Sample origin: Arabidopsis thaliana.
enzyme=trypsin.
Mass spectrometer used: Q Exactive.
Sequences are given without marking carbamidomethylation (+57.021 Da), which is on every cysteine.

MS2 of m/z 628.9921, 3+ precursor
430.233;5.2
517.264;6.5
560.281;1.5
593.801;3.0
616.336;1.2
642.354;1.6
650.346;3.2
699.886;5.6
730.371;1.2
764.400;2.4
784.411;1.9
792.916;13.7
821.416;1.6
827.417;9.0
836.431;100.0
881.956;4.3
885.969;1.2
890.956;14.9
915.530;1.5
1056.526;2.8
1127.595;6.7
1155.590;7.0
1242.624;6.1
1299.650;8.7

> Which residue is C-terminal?
K (lysine).

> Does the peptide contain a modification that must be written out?
No modification to report.

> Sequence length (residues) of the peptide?
It has 17 residues.

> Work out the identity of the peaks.
y4 (430.233); y5 (517.264); y6 (616.336); y7 (730.371); y10++ (593.801); y11++ (650.346); y12++ (699.886); y13++ (764.400); y14++ (792.916); y15++ (836.431); y16++ (885.969); b10 (1155.590); y14-NH3++ (784.411); y15-H2O++ (827.417); a10 (1127.595)

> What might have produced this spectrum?
1. NVSGEVIRWNNVSGPEK, probability 0.99

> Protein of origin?
At1g63610 (F24D7.19, Q9CAC8), residues 195 to 211; number of other genes with the same peptide: 3.

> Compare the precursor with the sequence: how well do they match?
The calculated m/z equals 628.9903; accordingly, the error equals +2.9 ppm.

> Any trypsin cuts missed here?
Uncut after R8; total 1.

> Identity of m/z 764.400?
The signal at m/z 764.400 is annotated y13++: the last 13 residues (EVIRWNNVSGPEK), charge 2+.